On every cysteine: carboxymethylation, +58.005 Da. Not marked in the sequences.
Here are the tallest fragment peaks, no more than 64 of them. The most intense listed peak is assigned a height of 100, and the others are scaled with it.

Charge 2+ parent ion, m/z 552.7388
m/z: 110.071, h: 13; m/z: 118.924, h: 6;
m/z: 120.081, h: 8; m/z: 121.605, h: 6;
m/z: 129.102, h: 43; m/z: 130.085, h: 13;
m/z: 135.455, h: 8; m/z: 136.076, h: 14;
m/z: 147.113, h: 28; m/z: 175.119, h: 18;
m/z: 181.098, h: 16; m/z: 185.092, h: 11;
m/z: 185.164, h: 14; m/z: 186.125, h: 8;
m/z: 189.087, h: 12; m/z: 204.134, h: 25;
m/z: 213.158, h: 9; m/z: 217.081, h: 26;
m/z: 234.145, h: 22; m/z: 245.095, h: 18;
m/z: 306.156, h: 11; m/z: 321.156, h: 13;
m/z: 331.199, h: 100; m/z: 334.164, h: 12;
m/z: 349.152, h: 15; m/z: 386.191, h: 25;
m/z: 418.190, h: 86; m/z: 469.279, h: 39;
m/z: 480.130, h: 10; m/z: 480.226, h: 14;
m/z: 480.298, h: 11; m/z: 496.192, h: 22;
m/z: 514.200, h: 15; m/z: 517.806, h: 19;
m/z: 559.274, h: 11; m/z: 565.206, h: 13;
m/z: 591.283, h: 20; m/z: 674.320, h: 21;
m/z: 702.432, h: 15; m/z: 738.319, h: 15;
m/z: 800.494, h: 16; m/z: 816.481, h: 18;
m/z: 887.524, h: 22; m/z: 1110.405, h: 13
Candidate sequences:
  [Gln->pyro-Glu]-QGTPM[Oxidation]CVPSK (99%)
Bonds covered: 6 of 9
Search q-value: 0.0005
Species: Homo sapiens
Ion assignments:
- y1-H2O, 129.102
- y1-NH3, 130.085
- y1, 147.113
- y2, 234.145
- y3, 331.199
- b4-H2O, 349.152
- y7-CH4SO++, 386.191
- y7++, 418.190
- b5-H2O, 496.192
- b5, 514.200
- y5, 591.283
- y6-CH4SO, 674.320
- y6, 738.319

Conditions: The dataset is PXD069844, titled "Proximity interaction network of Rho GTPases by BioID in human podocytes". Organism(s): Homo sapiens. BioID proximity labelling in immortalized human podocytes with BirA-tagged RhoA, Rac1 and Cdc42 baits. Baits cover wild-type, nucleotide-free and constitutively active forms to map interactors of each nucleotide state. The sample: material: immortalized podocytes, streptavidin pulldown. The proteins underwent trypsin digestion. Data were collected on Orbitrap Fusion.